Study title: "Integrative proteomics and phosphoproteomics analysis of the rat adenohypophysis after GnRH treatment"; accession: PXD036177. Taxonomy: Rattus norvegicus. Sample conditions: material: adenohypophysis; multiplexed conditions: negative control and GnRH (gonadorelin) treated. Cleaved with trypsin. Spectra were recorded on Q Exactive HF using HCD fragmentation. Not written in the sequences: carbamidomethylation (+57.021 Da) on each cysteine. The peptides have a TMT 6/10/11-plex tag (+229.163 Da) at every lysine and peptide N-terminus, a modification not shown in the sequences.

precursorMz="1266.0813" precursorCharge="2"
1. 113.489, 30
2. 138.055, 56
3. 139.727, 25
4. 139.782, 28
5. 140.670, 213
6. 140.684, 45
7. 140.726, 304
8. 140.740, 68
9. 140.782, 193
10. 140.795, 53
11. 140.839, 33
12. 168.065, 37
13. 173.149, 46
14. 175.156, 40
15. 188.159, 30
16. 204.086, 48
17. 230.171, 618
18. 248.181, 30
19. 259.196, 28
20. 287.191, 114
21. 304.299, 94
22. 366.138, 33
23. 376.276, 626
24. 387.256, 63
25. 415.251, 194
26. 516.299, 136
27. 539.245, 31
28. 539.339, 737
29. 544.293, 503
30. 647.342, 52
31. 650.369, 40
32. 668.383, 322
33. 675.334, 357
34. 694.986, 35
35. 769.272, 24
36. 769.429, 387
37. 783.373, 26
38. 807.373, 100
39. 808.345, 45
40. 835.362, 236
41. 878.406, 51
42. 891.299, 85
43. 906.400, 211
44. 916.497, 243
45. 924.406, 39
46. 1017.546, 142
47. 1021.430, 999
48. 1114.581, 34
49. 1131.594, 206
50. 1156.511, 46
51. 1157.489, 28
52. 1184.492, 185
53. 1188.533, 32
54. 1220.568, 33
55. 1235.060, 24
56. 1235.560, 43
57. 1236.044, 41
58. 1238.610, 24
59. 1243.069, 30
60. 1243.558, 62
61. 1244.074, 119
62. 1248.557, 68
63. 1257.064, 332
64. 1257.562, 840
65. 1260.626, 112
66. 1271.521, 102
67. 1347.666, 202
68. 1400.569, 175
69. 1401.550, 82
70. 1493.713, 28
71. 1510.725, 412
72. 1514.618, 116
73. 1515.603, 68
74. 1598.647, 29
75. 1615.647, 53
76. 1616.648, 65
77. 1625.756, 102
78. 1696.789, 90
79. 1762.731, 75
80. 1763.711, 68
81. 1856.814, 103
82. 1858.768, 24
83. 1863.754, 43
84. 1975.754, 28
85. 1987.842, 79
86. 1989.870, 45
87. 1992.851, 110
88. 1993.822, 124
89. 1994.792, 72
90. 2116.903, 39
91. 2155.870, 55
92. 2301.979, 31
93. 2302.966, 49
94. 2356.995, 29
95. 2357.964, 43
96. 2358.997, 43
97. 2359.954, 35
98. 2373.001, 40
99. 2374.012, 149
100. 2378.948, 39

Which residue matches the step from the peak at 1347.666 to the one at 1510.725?
Delta = 163.059; match: tyrosine (Y) (residue mass 163.063).

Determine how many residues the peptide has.
It contains 17 residues.

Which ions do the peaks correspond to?
mz,ion
376.276,y1 +K
539.339,y2 +Y
668.383,y3 +E
769.429,y4 +T
916.497,y5 +F
1017.546,y6 +T
1131.594,y7 +N
1260.626,y8 +E
1347.666,y9 +S
1510.725,y10 +Y
1625.756,y11 +D
1696.789,y12 +A
1856.814,y13 +C
1987.842,y14 +M
2116.903,y15 +E
287.191,b1 +G
415.251,b2 +Q
544.293,b3 +E
675.334,b4 +M
835.362,b5 +C
906.400,b6 +A
1021.430,b7 +D
1184.492,b8 +Y
1271.521,b9 +S
1400.569,b10 +E
1514.618,b11 +N
1615.647,b12 +T
1762.731,b13 +F
1863.754,b14 +T
2155.870,b16 +EY
650.369,y3-H2O
1493.713,y10-NH3
1598.647,b12-NH3
259.196,a1
387.256,a2
516.299,a3
647.342,a4
807.373,a5
878.406,a6
1257.064,precursor-H2O++
1257.562,precursor-NH3++
230.171,tag ion
1616.648,b12 M+1

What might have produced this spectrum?
GQEMCADYSENTFTEYK - confident, 99%

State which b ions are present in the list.
b1, b2, b3, b4, b5, b6, b7, b8, b9, b10, b11, b12, b13, b14 and b16.

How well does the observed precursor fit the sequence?
Since the calculated m/z is 1266.0772, the error works out to +3.3 ppm.